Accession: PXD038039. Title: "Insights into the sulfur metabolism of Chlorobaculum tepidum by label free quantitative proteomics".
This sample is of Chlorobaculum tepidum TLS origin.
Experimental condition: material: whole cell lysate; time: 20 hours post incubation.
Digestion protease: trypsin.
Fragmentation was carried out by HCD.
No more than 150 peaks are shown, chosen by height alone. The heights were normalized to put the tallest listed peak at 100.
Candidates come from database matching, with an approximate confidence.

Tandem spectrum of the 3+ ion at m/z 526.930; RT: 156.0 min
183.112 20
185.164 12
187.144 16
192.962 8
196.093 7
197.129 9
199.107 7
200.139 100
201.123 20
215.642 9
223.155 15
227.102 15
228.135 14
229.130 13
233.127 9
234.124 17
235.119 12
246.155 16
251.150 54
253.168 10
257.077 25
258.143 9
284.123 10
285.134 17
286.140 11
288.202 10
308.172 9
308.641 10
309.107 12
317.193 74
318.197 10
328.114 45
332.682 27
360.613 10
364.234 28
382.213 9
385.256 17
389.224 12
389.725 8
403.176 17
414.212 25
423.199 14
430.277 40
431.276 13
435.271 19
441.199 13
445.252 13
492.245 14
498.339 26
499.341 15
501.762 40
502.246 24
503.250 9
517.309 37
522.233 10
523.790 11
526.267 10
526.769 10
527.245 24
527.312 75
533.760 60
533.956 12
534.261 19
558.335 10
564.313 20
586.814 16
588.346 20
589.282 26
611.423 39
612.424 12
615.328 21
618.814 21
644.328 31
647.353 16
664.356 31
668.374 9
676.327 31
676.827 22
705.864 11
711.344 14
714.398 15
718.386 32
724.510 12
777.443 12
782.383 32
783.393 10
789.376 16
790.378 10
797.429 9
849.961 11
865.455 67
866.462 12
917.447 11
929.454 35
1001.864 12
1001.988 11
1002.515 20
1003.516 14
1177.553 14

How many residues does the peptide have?
Number of residues: 13.

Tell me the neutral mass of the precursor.
Evaluating 3 × (m/z − 1.00728) gives 1577.768 Da.

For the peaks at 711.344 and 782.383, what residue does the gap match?
Observed 71.039, residue mass 71.037, matched to alanine (A).

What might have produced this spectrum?
NLDGIHFAM[+15.9949]EFLR
Est. probability: 99%
Other candidates: none close

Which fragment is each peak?
a2 at 200.139; b2 at 228.135; internal-LDG at 286.140; y2 at 288.202; internal-GIH at 308.172; internal-DGIH at 423.199; y3 at 435.271; y8-CH4SO++ at 501.762; y8++ at 533.760; y8++ isotope at 534.261; y4 at 564.313; y10-CH4SO++ at 586.814; y10++ at 618.814; y11-CH4SO++ at 644.328; y5-CH4SO at 647.353; y11++ at 676.327; y11++ isotope at 676.827; y5 at 711.344; y6-CH4SO at 718.386; y6 at 782.383; y6 isotope at 783.393; y7-CH4SO at 865.455; y7-CH4SO isotope at 866.462; y7 at 929.454; y8-CH4SO at 1002.515; y8-CH4SO isotope at 1003.516

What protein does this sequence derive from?
Glutamate synthase, small subunit (gltD-2, Q8KFC5), residues 260 to 272.

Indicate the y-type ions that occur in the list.
y2, y3, y4, y5, y6, y7, y8, y10 and y11.